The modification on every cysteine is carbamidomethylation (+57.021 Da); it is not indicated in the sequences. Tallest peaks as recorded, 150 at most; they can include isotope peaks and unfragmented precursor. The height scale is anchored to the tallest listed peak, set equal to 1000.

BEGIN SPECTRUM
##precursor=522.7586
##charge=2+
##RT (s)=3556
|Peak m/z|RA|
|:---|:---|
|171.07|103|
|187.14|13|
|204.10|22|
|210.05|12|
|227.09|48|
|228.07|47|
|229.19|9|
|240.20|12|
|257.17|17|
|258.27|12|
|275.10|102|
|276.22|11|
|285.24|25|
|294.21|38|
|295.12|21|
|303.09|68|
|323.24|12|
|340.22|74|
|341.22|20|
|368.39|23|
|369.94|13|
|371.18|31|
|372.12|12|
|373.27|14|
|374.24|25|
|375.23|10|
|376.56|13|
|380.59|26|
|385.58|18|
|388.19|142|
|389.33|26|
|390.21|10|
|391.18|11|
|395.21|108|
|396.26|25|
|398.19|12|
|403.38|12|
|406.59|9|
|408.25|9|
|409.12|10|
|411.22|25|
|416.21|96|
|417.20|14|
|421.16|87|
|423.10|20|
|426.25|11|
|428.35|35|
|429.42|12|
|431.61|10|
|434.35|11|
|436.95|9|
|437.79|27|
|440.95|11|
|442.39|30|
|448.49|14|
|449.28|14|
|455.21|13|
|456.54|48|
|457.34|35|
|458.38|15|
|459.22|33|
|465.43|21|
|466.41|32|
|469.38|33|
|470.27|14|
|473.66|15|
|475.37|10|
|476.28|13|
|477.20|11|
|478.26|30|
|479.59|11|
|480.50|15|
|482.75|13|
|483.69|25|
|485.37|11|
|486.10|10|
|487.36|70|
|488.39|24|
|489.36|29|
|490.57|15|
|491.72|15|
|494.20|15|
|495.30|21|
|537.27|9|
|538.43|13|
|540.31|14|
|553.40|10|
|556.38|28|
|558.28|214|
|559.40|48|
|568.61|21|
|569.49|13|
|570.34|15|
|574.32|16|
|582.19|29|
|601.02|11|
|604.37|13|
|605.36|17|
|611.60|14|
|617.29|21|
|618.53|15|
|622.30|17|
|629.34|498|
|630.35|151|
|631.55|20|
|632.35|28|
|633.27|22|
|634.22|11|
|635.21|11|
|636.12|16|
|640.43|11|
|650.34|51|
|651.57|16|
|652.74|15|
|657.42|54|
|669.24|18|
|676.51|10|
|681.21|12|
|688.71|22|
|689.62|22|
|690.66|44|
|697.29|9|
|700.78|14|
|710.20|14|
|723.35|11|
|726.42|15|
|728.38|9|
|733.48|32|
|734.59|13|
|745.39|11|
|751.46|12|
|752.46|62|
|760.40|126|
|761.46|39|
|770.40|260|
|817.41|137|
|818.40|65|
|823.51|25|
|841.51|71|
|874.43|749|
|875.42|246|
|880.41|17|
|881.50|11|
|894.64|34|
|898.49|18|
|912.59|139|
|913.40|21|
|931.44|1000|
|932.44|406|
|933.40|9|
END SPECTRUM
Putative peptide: IGGGMAYTFK
Confidence: 90%
Molecular formula: C48H73N11O13S
Calculated monoisotopic mass: 1043.5110 Da
Cleavages seen: 8 of 9
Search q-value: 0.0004
Protein: Phosphoglycerate kinase (pgk, Q7WZ28)
Protein positions: 228-237
Protein's organism: Mesomycoplasma hyopneumoniae
Order not fixed by the main ion series: F9-K10
Identified fragments: 931.44 [y(9)]; 874.43 [y(8)]; 629.34 [y(5)]; 932.44 [y(9) isotope]; 875.42 [y(8) isotope]; 558.28 [y(4)]; 630.35 [y(5) isotope]; 388.19 [a(5)]; 817.41 [y(7)]; 760.40 [y(6)]; 395.21 [y(3)]; 171.07 [b(2)]; 416.21 [b(5)]; 487.36 [b(6)]; 818.40 [y(7) isotope]; 650.34 [b(7)]; 559.40 [y(4) isotope]; 761.46 [y(6) isotope]; 294.21 [y(2)]; 459.22 [a(6)]; 632.35 [b(7)-H2O]; 285.24 [b(4)]; 396.26 [y(3) isotope]; 488.39 [b(6) isotope]; 417.20 [b(5) isotope]

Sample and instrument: The study's record names Mesomycoplasma hyopneumoniae 232 and Mycoplasma feriruminatoris. Recorded for this sample: strain: 232; material: cells; medium: Hayflick medium without glucose with 0.5% sodium pyruvate; time: 48 h growth. Cleavage enzyme: trypsin. Acquisition details: instrument LTQ Orbitrap Velos, fragmentation CID. Fragments were measured at unit resolution, so match them within 0.5 m/z.